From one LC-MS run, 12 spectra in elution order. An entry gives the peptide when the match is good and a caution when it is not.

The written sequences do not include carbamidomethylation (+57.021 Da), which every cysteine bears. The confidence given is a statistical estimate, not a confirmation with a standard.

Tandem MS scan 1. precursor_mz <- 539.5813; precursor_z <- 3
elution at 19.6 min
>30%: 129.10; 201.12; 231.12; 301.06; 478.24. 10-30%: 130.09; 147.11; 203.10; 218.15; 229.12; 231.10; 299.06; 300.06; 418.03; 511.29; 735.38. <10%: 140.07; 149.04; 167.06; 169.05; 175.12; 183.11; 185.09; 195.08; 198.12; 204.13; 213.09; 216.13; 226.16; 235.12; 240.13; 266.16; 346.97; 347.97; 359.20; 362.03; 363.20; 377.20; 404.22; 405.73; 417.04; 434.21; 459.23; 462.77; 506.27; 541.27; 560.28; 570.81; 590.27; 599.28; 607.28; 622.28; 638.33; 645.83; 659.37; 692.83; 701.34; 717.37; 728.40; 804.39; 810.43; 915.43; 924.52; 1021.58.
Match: VETEKQS[+79.9663]PPHGEAK (0.98)
Modified residues: phosphorylation on S7 | Matched intensity: 39% | Bond coverage: 7 of 13
Matched peaks:
m/z 129.10: y1-H2O
m/z 130.09: y1-NH3
m/z 147.11: y1
m/z 201.12: a2
m/z 218.15: y2
m/z 229.12: b2
m/z 359.20: TEK internal
m/z 404.22: y4
m/z 541.27: y5
m/z 638.33: y6
m/z 645.83: y12-H3PO4^2+
m/z 717.37: y7-H2O
m/z 735.38: y7

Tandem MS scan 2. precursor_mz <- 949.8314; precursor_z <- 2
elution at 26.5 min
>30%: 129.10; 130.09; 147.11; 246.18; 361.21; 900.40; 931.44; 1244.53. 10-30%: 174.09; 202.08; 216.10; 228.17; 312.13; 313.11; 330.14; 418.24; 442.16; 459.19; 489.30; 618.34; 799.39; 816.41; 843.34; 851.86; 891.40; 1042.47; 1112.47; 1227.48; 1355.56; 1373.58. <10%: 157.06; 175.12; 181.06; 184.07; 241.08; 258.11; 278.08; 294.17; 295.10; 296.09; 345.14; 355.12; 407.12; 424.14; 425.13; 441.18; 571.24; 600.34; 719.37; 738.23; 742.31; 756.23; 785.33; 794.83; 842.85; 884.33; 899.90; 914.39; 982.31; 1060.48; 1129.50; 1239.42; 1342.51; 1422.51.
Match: NSQEDS[+79.9663]EDS[+79.9663]EEKDVK (0.99)
Modified residues: phosphorylation on S6 and phosphorylation on S9 | Matched intensity: 59% | Bond coverage: 9 of 14
Matched peaks:
m/z 129.10: y1-H2O
m/z 130.09: y1-NH3
m/z 147.11: y1
m/z 174.09: a2
m/z 184.07: b2-H2O
m/z 202.08: b2
m/z 216.10: SQ internal
m/z 228.17: y2-H2O
m/z 246.18: y2
m/z 258.11: QE internal
m/z 312.13: b3-H2O
m/z 313.11: b3-NH3
m/z 330.14: b3
m/z 345.14: SQE internal
m/z 361.21: y3
m/z 441.18: b4-H2O
m/z 442.16: b4-NH3
m/z 459.19: b4
m/z 489.30: y4
m/z 600.34: y5-H2O
m/z 618.34: y5
m/z 816.41: y7-H3PO4
m/z 914.39: y7
m/z 931.44: y8-H3PO4
m/z 1060.48: y9-H3PO4
m/z 1227.48: y10-H3PO4
m/z 1342.51: y11-H3PO4

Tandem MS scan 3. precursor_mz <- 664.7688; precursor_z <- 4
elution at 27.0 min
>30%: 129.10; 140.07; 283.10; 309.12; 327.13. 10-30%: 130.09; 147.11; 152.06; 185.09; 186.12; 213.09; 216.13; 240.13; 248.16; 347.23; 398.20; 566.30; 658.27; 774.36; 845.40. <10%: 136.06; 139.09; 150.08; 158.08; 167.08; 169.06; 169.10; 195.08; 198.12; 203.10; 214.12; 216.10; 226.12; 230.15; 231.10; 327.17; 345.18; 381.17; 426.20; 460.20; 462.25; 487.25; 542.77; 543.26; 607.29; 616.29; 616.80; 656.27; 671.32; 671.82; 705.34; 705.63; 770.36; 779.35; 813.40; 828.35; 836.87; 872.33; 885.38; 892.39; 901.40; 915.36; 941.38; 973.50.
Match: ETNVSKEDT[+79.9663]DQEEKAS[+79.9663]NEDVTK (0.60); alternatively ETNVS[+79.9663]KEDTDQEEKAS[+79.9663]NEDVTK (0.35)
Positional isomers that this scan does not fully resolve.
Matched peaks, taking the likeliest candidate:
m/z 129.10: y1-H2O
m/z 130.09: y1-NH3
m/z 147.11: y1
m/z 203.10: a2
m/z 213.09: b2-H2O
m/z 230.15: y2-H2O
m/z 231.10: b2
m/z 248.16: y2
m/z 327.13: b3-H2O
m/z 327.17: SKE-H2O internal
m/z 345.18: SKE internal
m/z 347.23: y3
m/z 426.20: b4-H2O
m/z 460.20: SKED internal
m/z 462.25: y4
m/z 487.25: y9-H3PO4^2+
m/z 616.29: y11-H3PO4^2+
m/z 616.80: y11-H3PO4^2+ isotope
m/z 656.27: y11-H2O^2+
m/z 705.34: y6
m/z 770.36: b7-H2O
m/z 774.36: y7-H3PO4
m/z 828.35: y14-H3PO4^2+
m/z 845.40: y8-H3PO4
m/z 872.33: y7
m/z 973.50: y9-H3PO4

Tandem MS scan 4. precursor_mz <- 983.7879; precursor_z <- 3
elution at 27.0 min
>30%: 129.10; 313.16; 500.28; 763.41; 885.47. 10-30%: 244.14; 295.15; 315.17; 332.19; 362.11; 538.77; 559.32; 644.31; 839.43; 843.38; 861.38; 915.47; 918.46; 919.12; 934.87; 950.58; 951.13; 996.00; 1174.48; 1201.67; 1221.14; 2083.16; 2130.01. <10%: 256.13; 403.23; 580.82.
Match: RSS[+79.9663]PSNRPPDGPGHQPAAAKPPS[+79.9663]PAQGK (0.80); alternatively RS[+79.9663]SPSNRPPDGPGHQPAAAKPPS[+79.9663]PAQGK (0.05)
Positional isomers that this scan does not fully resolve.
Matched peaks, taking the likeliest candidate:
m/z 129.10: y1-H2O
m/z 244.14: b2
m/z 313.16: b3-H3PO4
m/z 315.17: y3-NH3
m/z 332.19: y3
m/z 403.23: y4
m/z 500.28: y5
m/z 538.77: b10-H3PO4^2+
m/z 644.31: b13-H3PO4^2+
m/z 763.41: y8-H3PO4
m/z 839.43: y18-H3PO4^2+
m/z 843.38: y8-H2O
m/z 861.38: y8
m/z 951.13: precursor-H3PO4^3+
m/z 996.00: b20-H3PO4^2+
m/z 1174.48: b10
m/z 1201.67: y13-H3PO4
m/z 1221.14: y25-H3PO4^2+

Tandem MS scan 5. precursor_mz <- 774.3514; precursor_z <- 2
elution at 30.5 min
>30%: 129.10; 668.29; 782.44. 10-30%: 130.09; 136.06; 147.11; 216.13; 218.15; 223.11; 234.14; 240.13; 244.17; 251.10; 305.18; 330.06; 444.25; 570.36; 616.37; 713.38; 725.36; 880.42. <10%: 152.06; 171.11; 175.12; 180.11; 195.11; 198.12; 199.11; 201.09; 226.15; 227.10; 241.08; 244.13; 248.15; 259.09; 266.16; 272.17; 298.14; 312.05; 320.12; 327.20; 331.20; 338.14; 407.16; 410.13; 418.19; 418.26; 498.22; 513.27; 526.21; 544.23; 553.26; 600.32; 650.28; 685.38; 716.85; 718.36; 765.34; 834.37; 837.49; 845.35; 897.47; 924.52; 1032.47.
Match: SYSSKDPS[+79.9663]PTLASK (0.99)
Modified residues: phosphorylation on S8 | Matched intensity: 64% | Bond coverage: 10 of 13
Matched peaks:
m/z 129.10: y1-H2O
m/z 130.09: y1-NH3
m/z 147.11: y1
m/z 171.11: PT-CO internal
m/z 199.11: PT internal
m/z 216.13: y2-H2O
m/z 223.11: a2
m/z 234.14: y2
m/z 244.13: KD internal
m/z 251.10: b2
m/z 305.18: y3
m/z 320.12: b3-H2O
m/z 338.14: b3
m/z 407.16: b4-H2O
m/z 418.19: SSKD internal
m/z 418.26: y4
m/z 553.26: b5
m/z 600.32: y12-H3PO4^2+
m/z 616.37: y6
m/z 650.28: b6-H2O
m/z 668.29: b6
m/z 685.38: y7-H3PO4
m/z 725.36: precursor-H3PO4^2+
m/z 765.34: b7
m/z 782.44: y8-H3PO4
m/z 834.37: b8-H3PO4
m/z 880.42: y8
m/z 897.47: y9-H3PO4
m/z 1032.47: b10-H3PO4

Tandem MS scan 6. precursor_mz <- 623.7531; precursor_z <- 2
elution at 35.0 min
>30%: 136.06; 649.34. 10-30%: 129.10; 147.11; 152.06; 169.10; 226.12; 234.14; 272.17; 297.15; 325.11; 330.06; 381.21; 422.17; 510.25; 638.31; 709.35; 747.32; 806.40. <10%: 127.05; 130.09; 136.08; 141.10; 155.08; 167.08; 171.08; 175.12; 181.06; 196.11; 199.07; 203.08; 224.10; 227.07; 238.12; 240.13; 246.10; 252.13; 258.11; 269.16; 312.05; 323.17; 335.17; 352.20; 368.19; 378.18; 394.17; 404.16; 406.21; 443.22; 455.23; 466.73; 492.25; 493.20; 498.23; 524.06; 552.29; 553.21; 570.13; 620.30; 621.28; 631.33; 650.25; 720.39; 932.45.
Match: ESGS[+79.9663]PAQEFSK (0.98)
Modified residues: phosphorylation on S4 | Matched intensity: 25% | Bond coverage: 7 of 10
Matched peaks:
m/z 129.10: y1-H2O
m/z 130.09: y1-NH3
m/z 147.11: y1
m/z 199.07: b2-H2O
m/z 234.14: y2
m/z 297.15: PAQ internal
m/z 381.21: y3
m/z 466.73: y9-H3PO4^2+
m/z 492.25: y4-H2O
m/z 510.25: y4
m/z 620.30: y5-H2O
m/z 638.31: y5
m/z 709.35: y6
m/z 806.40: y7
m/z 932.45: y9-H3PO4

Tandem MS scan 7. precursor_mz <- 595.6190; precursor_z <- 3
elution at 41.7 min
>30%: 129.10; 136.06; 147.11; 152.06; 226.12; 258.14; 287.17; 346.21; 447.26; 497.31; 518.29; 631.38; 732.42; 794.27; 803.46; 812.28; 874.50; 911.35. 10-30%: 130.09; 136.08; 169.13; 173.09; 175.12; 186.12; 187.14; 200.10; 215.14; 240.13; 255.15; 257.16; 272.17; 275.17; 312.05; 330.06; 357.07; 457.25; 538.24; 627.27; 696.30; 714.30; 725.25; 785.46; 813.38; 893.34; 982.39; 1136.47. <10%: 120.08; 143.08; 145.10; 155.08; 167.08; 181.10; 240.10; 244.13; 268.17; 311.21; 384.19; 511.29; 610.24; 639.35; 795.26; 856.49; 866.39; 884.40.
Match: KGS[+79.9663]EQDSVAATLATAQK (0.99)
Modified residues: phosphorylation on S3 | Matched intensity: 67% | Bond coverage: 12 of 16
Matched peaks:
m/z 129.10: y1-H2O
m/z 130.09: y1-NH3
m/z 143.08: AA internal
m/z 145.10: AT-CO internal
m/z 147.11: y1
m/z 155.08: AT-H2O internal
m/z 173.09: AT internal
m/z 186.12: b2
m/z 187.14: TL-CO internal
m/z 200.10: AQ internal
m/z 215.14: TL internal
m/z 226.12: AAT-H2O internal
m/z 244.13: AAT internal
m/z 255.15: b3-H3PO4
m/z 257.16: y2-H2O
m/z 258.14: y2-NH3
m/z 275.17: y2
m/z 346.21: y3
m/z 384.19: b4-H3PO4
m/z 447.26: y4
m/z 518.29: y5
m/z 627.27: b6-H3PO4
m/z 631.38: y6
m/z 714.30: b7-H3PO4
m/z 725.25: b6
m/z 732.42: y7
m/z 785.46: y8-H2O
m/z 794.27: b7-H2O
m/z 795.26: b7-NH3
m/z 803.46: y8
m/z 812.28: b7
m/z 813.38: b8-H3PO4
m/z 856.49: y9-H2O
m/z 874.50: y9
m/z 884.40: b9-H3PO4
m/z 893.34: b8-H2O
m/z 911.35: b8
m/z 982.39: b9
m/z 1136.47: b11-H2O

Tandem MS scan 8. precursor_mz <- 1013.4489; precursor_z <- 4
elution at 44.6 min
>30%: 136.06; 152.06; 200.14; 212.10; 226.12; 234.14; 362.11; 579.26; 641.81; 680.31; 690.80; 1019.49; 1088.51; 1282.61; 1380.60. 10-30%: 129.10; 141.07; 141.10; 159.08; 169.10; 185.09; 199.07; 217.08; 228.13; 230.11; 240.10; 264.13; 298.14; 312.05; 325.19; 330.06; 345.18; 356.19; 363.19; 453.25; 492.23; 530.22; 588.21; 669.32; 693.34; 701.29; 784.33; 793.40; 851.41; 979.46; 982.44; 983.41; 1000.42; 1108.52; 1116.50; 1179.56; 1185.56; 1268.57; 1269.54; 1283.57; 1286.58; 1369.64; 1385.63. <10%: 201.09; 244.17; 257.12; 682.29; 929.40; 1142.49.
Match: NIQQDNSEAGTQPQVQTDGQQTSQSPPS[+79.9663]PELTSEESK (0.90)
Modified residues: phosphorylation on S28 | Matched intensity: 71% | Bond coverage: 13 of 36
Matched peaks:
m/z 129.10: y1-H2O
m/z 141.07: GT-H2O internal
m/z 159.08: GT internal
m/z 185.09: SP internal
m/z 199.07: SE-H2O internal
m/z 200.14: a2
m/z 201.09: EA internal
m/z 212.10: TQ-H2O internal
m/z 217.08: SE internal
m/z 226.12: QP internal
m/z 228.13: b2
m/z 230.11: TQ internal
m/z 234.14: y2
m/z 257.12: QQ internal
m/z 325.19: PQV internal
m/z 345.18: y3-H2O
m/z 356.19: b3
m/z 362.11: PPS[+79.9663] internal
m/z 363.19: y3
m/z 453.25: QPQV internal
m/z 492.23: y4
m/z 579.26: y5
m/z 588.21: PPS[+79.9663]PE internal
m/z 641.81: y12-H3PO4^2+
m/z 669.32: PQVQTD internal
m/z 680.31: y6
m/z 682.29: y12-NH3^2+
m/z 690.80: y12^2+
m/z 701.29: PPS[+79.9663]PEL internal
m/z 793.40: y7
m/z 929.40: b8
m/z 983.41: b9-NH3
m/z 1000.42: b9
m/z 1019.49: y9
m/z 1088.51: y10-H3PO4
m/z 1185.56: y11-H3PO4
m/z 1268.57: b12-H2O
m/z 1269.54: b12-NH3
m/z 1282.61: y12-H3PO4
m/z 1286.58: b12
m/z 1369.64: y13-H3PO4
m/z 1380.60: y12

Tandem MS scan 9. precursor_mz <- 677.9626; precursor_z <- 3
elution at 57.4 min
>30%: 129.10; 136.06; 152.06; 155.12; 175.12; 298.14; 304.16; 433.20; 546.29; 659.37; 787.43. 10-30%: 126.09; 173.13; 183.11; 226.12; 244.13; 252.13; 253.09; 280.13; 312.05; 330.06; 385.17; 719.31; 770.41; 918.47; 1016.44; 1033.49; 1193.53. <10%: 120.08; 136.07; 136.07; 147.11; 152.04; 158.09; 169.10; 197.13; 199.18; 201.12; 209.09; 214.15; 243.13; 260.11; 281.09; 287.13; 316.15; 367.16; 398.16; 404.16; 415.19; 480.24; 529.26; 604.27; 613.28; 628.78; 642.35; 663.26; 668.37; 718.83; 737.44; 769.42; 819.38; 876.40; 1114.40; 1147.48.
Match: S[+79.9663]LDSLDKCDMQILEER (0.95)
Modified residues: phosphorylation on S1 | Matched intensity: 62% | Bond coverage: 11 of 15
Matched peaks:
m/z 158.09: y1-NH3
m/z 173.13: SL-CO internal
m/z 175.12: y1
m/z 183.11: b2-H3PO4
m/z 201.12: SL internal
m/z 243.13: LE internal
m/z 244.13: DK internal
m/z 253.09: a2
m/z 260.11: MQ internal
m/z 281.09: b2
m/z 287.13: y2-NH3
m/z 298.14: b3-H3PO4
m/z 304.16: y2
m/z 316.15: LDS internal
m/z 385.17: b4-H3PO4
m/z 404.16: DKC internal
m/z 415.19: y3-H2O
m/z 433.20: y3
m/z 529.26: y4-NH3
m/z 546.29: y4
m/z 613.28: b6-H3PO4
m/z 642.35: y5-NH3
m/z 659.37: y5
m/z 718.83: y11^2+
m/z 769.42: y6-H2O
m/z 770.41: y6-NH3
m/z 787.43: y6
m/z 876.40: y14^2+
m/z 918.47: y7
m/z 1016.44: b9-H3PO4
m/z 1033.49: y8
m/z 1147.48: b10-H3PO4
m/z 1193.53: y9

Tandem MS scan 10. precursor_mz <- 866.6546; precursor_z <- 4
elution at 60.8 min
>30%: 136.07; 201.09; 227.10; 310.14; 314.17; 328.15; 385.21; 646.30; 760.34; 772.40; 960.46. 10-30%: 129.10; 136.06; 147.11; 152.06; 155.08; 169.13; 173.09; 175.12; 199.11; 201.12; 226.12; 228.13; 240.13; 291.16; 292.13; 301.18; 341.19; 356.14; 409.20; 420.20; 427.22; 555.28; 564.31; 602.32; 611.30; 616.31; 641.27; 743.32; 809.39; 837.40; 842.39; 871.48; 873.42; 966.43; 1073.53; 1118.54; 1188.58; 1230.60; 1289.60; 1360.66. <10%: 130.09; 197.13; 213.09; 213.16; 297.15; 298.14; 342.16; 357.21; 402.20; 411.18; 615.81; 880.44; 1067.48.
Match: AELAPETTET[+79.9663]PVETPETVQATDLSLNPEEGSK (0.50); alternatively AELAPETTETPVET[+79.9663]PETVQATDLSLNPEEGSK (0.20); alternatively AELAPETT[+79.9663]ETPVETPETVQATDLSLNPEEGSK (0.10); alternatively AELAPET[+79.9663]TETPVETPETVQATDLSLNPEEGSK (0.10); alternatively something else (0.10)
Positional isomers that this scan does not fully resolve.
Matched peaks, taking the likeliest candidate:
m/z 129.10: y1-H2O
m/z 130.09: y1-NH3
m/z 147.11: y1
m/z 169.13: PV-CO internal
m/z 173.09: a2
m/z 197.13: PV internal
m/z 199.11: TP internal
m/z 201.09: b2
m/z 201.12: TV internal
m/z 227.10: PE internal
m/z 228.13: VQ internal
m/z 291.16: y3
m/z 298.14: APE internal
m/z 310.14: PET-H2O internal
m/z 314.17: b3
m/z 328.15: PET internal
m/z 356.14: PEE internal
m/z 357.21: a4
m/z 385.21: b4
m/z 420.20: y4
m/z 427.22: PVET internal
m/z 555.28: PETVQ internal
m/z 611.30: b6
m/z 646.30: y6
m/z 743.32: y7-NH3
m/z 760.34: y7
m/z 873.42: y8
m/z 960.46: y9
m/z 1073.53: y10
m/z 1360.66: y13

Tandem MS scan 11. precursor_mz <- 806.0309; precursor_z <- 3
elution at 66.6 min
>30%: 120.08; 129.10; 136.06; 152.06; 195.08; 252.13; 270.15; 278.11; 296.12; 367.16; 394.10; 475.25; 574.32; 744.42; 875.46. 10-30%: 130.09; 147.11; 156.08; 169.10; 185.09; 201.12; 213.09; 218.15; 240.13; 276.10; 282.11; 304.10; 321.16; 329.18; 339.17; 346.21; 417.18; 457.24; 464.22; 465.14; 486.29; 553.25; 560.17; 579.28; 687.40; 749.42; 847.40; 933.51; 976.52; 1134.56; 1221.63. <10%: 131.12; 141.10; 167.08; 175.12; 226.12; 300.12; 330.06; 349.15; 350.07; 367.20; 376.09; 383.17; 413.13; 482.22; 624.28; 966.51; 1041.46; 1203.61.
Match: [-17.0265]-QTT[+79.9663]APATMSTAASGTTMGLVEQAK (0.55); alternatively [-17.0265]-QT[+79.9663]TAPATMSTAASGTTMGLVEQAK (0.35)
Positional isomers that this scan does not fully resolve.
Matched peaks, taking the likeliest candidate:
m/z 129.10: y1-H2O
m/z 130.09: y1-NH3
m/z 141.10: AP-CO internal
m/z 147.11: y1
m/z 169.10: AP internal
m/z 185.09: a2
m/z 195.08: b2-H2O
m/z 201.12: y2-NH3
m/z 213.09: b2
m/z 218.15: y2
m/z 240.13: APA internal
m/z 252.13: PAT-H2O internal
m/z 270.15: PAT internal
m/z 296.12: b3-H3PO4
m/z 329.18: y3-NH3
m/z 346.21: y3
m/z 367.16: b4-H3PO4
m/z 376.09: b3-H2O
m/z 394.10: b3
m/z 457.24: y4-H2O
m/z 464.22: b5-H3PO4
m/z 465.14: b4
m/z 475.25: y4
m/z 574.32: y5
m/z 687.40: y6
m/z 744.42: y7
m/z 875.46: y8
m/z 976.52: y9
m/z 1134.56: y11
m/z 1203.61: y12-H2O
m/z 1221.63: y12

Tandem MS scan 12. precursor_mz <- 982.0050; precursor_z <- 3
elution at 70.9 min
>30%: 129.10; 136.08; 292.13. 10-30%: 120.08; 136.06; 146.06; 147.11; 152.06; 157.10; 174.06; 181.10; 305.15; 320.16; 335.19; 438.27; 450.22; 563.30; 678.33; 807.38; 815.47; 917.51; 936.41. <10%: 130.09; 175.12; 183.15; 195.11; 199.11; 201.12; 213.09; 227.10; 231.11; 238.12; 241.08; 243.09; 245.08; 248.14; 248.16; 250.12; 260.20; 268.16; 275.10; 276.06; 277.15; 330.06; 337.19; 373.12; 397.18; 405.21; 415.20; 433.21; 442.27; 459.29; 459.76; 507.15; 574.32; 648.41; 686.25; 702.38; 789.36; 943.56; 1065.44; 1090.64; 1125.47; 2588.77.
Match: [+42.0106]-MDPTCEES[+79.9663]PAEDS[+79.9663]NNEEEDLDSTK (0.70); alternatively [+42.0106]-MDPT[+79.9663]CEES[+79.9663]PAEDSNNEEEDLDSTK (0.15); alternatively something else (0.15)
Positional isomers that this scan does not fully resolve.
Matched peaks, taking the likeliest candidate:
m/z 129.10: y1-H2O
m/z 130.09: y1-NH3
m/z 146.06: a1
m/z 147.11: y1
m/z 174.06: b1
m/z 248.16: y2
m/z 335.19: y3
m/z 450.22: y4
m/z 563.30: y5
m/z 678.33: y6
m/z 789.36: y7-H2O
m/z 807.38: y7
m/z 936.41: y8
m/z 1065.44: y9

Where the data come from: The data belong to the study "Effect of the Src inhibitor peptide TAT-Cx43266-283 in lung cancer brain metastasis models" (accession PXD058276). Source organism: Mus musculus. The study tests whether the Src inhibitor peptide TAT-Cx43266-283 acts against lung cancer brain metastasis, using cancer stem cells from the murine LLC lung cancer line in vitro and as intracranial implants in immunocompetent mice. Phosphoproteomics of cells or brain tumour tissue was used to find signalling pathways changed by the peptide. Sample conditions: extract: phosphopeptides (titanium dioxide enrichment). Digestion protease: trypsin. Instrument | Q Exactive.